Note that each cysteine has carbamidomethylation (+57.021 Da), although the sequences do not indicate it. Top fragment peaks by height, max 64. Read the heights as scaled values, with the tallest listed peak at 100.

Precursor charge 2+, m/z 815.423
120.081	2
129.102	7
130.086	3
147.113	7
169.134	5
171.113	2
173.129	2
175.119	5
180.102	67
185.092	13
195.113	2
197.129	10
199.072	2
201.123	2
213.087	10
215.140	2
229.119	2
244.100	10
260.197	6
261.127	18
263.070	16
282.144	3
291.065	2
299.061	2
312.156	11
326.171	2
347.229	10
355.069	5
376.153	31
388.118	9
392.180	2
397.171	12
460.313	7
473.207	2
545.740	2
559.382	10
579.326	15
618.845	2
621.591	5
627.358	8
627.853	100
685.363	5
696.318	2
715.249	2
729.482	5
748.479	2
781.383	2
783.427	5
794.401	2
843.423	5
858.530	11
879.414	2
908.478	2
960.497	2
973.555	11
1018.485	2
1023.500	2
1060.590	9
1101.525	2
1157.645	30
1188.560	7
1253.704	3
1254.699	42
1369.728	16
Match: LM(ox)DPPSN(deam)EAVVLSIK [99%]
Explained intensity: 72% | Bonds covered: 12 of 14 | Protein match: ATP-dependent DNA/RNA helicase DHX36 (Dhx36, Q8VHK9) | Residues: 651-665 | Organism: Mus musculus | Order not fixed by the main ion series: L1-M2, A9-V10
Assignments: 627.85 [y12 2+]; 1254.70 [y12]; 376.15 [b3]; 1157.65 [y11]; 261.13 [b2]; 263.07 [internal M(ox)D]; 1369.73 [y13]; 579.33 [y11 2+]; 185.09 [internal PS]; 397.17 [internal DPPS]; 973.56 [y9]; 858.53 [y8]; 312.16 [b3-CH4SO]; 347.23 [y3]; 197.13 [b2-CH4SO]; 559.38 [y5]; 213.09 [internal DP]; 1060.59 [y10]; 147.11 [y1]; 460.31 [y4]; 129.10 [y1-H2O]; 260.20 [y2]; 685.36 [y13 2+]; 729.48 [y7]; 783.43 [precursor-CH4SO 2+]; 282.14 [internal PPS]; 130.09 [y1-NH3]; 618.85 [y12-H2O 2+]; 473.21 [b4]; 201.12 [internal LS]; 171.11 [internal AV]; 195.11 [internal PP]; 173.13 [internal LS-CO]

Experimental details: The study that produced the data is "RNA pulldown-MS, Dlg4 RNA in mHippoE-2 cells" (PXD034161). The material is from Mus musculus. Experimental condition: strain: mHippoE-2; material: hippocampal cell line lysate; extract: RNA pulldown, streptavidin-agarose, biotin elution. Cleaved with trypsin. The instrument in this experiment was Q Exactive HF.